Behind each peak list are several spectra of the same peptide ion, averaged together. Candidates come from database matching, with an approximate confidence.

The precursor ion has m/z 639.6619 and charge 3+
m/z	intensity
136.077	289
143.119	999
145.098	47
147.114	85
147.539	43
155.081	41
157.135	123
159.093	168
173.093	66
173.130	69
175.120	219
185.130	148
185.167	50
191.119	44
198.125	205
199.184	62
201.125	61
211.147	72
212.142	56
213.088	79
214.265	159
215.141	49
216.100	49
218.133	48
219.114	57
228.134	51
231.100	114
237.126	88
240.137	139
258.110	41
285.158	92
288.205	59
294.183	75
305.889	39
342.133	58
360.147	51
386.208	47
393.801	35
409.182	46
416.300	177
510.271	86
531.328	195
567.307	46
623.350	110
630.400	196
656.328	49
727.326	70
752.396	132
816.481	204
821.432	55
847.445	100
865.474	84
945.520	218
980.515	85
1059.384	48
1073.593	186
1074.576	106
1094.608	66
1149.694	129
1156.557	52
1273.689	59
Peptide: (+57.02)-LNTEETVQEWVDKIR
Estimated confidence: almost certain, 98%
Chemical formula: C83H133N23O29; Intensity explained: 52%; Organism: Escherichia coli
Annotation:
m/z 143.119: a1
m/z 159.093: immonium W
m/z 173.130: int TV-CO
m/z 175.120: y1
m/z 201.125: int TV
m/z 213.088: int TE-H2O
m/z 216.100: int NT
m/z 228.134: int VQ
m/z 231.100: int TE
m/z 258.110: int QE
m/z 285.158: b2
m/z 288.205: y2
m/z 342.133: int TEE-H2O
m/z 360.147: int TEE
m/z 386.208: b3
m/z 416.300: y3
m/z 531.328: y4
m/z 630.400: y5
m/z 727.326: b6-H2O
m/z 816.481: y6
m/z 945.520: y7
m/z 1073.593: y8
m/z 1273.689: y10

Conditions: Taxonomy: Escherichia coli. Fragmented by HCD.